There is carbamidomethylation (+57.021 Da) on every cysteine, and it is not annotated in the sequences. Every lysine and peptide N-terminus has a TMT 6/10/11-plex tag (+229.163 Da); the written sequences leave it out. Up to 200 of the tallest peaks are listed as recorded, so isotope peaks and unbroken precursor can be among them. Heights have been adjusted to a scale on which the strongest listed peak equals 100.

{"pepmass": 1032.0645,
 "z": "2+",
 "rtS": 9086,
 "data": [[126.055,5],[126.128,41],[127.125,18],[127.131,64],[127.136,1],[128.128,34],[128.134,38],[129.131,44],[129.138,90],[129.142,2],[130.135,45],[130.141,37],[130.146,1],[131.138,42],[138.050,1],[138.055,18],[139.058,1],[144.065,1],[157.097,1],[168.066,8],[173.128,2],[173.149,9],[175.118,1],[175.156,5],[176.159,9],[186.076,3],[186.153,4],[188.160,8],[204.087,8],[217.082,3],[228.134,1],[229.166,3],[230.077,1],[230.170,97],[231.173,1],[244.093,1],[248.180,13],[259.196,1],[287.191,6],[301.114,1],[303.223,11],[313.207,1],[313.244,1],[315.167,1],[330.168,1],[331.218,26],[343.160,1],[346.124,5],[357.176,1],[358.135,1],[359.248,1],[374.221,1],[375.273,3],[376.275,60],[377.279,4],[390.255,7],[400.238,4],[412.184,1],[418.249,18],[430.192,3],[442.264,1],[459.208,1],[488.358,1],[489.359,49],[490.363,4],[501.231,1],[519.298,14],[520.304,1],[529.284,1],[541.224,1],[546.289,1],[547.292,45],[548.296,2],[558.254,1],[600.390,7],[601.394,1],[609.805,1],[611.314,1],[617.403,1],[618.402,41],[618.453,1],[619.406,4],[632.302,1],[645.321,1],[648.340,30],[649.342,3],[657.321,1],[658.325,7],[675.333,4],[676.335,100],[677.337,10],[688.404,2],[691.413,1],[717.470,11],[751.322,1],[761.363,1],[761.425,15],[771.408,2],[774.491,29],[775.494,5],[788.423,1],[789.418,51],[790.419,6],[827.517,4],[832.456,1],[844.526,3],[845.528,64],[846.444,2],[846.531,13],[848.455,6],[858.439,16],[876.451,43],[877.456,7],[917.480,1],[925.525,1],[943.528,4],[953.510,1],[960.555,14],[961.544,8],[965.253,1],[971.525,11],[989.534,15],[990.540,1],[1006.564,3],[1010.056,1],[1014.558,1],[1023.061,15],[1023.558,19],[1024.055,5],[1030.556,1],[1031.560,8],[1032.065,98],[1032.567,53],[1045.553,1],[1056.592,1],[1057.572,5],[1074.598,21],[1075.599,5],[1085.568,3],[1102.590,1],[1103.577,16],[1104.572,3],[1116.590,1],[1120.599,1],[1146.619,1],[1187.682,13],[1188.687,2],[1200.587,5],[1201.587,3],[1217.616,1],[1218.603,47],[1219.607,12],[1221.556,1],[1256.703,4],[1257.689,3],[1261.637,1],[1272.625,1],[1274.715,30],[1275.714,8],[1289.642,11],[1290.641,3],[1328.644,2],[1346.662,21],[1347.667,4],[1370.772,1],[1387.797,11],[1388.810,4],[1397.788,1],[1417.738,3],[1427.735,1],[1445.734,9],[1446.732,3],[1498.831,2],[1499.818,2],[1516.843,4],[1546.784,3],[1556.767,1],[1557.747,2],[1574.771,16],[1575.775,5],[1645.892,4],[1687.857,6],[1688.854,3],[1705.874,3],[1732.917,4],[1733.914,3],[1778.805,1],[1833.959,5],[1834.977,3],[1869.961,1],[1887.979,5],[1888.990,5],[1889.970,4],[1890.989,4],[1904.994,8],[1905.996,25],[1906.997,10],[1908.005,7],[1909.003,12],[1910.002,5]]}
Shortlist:
- TSEEISLNDAGVELK - secure, 99%
Chemical formula: C83[13C]8H153N19[15N]2O32 | Precursor error: -2.7 ppm | Explained intensity: 87% | Protein's organism: Homo sapiens | Measured neutral mass: 2062.114 Da
Assignments: y1 = 376.275 | y2 = 489.359 | y3 = 618.402 | y4 = 717.470 | y5 = 774.491 | y6 = 845.528 | y7 = 960.555 | y8 = 1074.598 | y9 = 1187.682 | y10 = 1274.715 | y11 = 1387.797 | y12 = 1516.843 | y13 = 1645.892 | y14 = 1732.917 | b1 = 331.218 | b2 = 418.249 | b3 = 547.292 | b4 = 676.335 | b5 = 789.418 | b6 = 876.451 | b7 = 989.534 | b8 = 1103.577 | b9 = 1218.603 | b10 = 1289.642 | b11 = 1346.662 | b12 = 1445.734 | b13 = 1574.771 | b14 = 1687.857 | y1-NH3 = 359.248 | y3-H2O = 600.390 | y6-H2O = 827.517 | y7-NH3 = 943.528 | y8-H2O = 1056.592 | y8-NH3 = 1057.572 | y10-H2O = 1256.703 | y10-NH3 = 1257.689 | y11-NH3 = 1370.772 | y12-H2O = 1498.831 | y12-NH3 = 1499.818 | b2-H2O = 400.238 | b3-H2O = 529.284 | b4-H2O = 658.325 | b5-H2O = 771.408 | b6-H2O = 858.439 | b7-H2O = 971.525 | b8-H2O = 1085.568 | b9-H2O = 1200.587 | b10-NH3 = 1272.625 | b11-H2O = 1328.644 | b13-H2O = 1556.767 | b13-NH3 = 1557.747 | a1 = 303.223 | a2 = 390.255 | a3 = 519.298 | a4 = 648.340 | a5 = 761.425 | a6 = 848.455 | a7 = 961.544 | a12 = 1417.738 | a13 = 1546.784 | parent-H2O++ = 1023.061 | parent++ = 1032.065 | internal GV = 157.097 | internal SE = 217.082 | internal LN = 228.134 | internal ND = 230.077 | internal DAG = 244.093 | internal NDA = 301.114 | internal SLN = 315.167 | internal EIS = 330.168 | internal LND = 343.160 | internal SEE = 346.124 | internal AGVE = 357.176 | internal NDAG = 358.135 | internal SLND = 430.192 | internal SEEI = 459.208 | whole tag = 230.170 | reporter = 126.128 | reporter = 127.125 | reporter = 127.131 | reporter = 127.136 | reporter = 128.128 | reporter = 128.134 | reporter = 129.131 | reporter = 129.138 | reporter = 129.142 | reporter = 130.135 | reporter = 130.141 | reporter = 130.146 | reporter = 131.138 | whole tag iso1 = 231.173 | y1 iso1 = 377.279 | y2 iso1 = 490.363 | a3 iso1 = 520.304 | b3 iso1 = 548.296 | y3-H2O iso1 = 601.394 | y3 iso1 = 619.406 | a4 iso1 = 649.342 | b4 iso1 = 677.337 | y5 iso1 = 775.494 | b5 iso1 = 790.419 | y6 iso1 = 846.531 | b6 iso1 = 877.456 | b7 iso1 = 990.540 | parent-H2O++ iso1 = 1023.558 | parent-H2O++ iso2 = 1024.055 | parent++ iso1 = 1032.567 | y8 iso1 = 1075.599 | b8 iso1 = 1104.572 | y9 iso1 = 1188.687 | b9-H2O iso1 = 1201.587 | b9 iso1 = 1219.607 | y10 iso1 = 1275.714 | b10 iso1 = 1290.641 | b11 iso1 = 1347.667 | y11 iso1 = 1388.810 | b12 iso1 = 1446.732 | b13 iso1 = 1575.775 | b14 iso1 = 1688.854 | y14 iso1 = 1733.914

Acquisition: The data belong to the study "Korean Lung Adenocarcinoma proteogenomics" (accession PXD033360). The sample was sourced from Homo sapiens. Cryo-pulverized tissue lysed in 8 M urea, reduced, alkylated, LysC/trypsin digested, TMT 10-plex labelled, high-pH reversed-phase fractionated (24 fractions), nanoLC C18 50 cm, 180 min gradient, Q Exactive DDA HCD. Cleaved with trypsin. These are HCD spectra acquired on Q Exactive.